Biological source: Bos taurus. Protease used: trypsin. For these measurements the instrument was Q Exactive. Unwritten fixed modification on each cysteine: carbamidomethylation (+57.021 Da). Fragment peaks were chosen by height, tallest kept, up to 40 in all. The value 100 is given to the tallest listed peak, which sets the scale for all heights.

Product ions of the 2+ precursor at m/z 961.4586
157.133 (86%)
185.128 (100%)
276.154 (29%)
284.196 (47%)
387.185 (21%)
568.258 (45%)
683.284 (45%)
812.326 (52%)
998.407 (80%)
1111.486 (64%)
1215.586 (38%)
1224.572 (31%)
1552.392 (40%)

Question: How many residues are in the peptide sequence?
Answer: It has 16 residues.

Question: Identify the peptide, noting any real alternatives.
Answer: AIVANNDLLWEDYEEK
Match probability: 99%

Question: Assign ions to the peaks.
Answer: b2+ (185.13) | a2+ (157.13) | y7+ (998.41) | y8+ (1111.49) | y6+ (812.33) | b3+ (284.20) | y4+ (568.26) | y5+ (683.28) | y9+ (1224.57) | y2+ (276.15) | y3-H2O+ (387.19)

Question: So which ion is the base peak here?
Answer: Ion b2+ is the peak at m/z 185.128: the first 2 residues (AI), charge 1+.

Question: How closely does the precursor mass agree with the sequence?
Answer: The computed m/z is 961.4625; the error is therefore -4.1 ppm.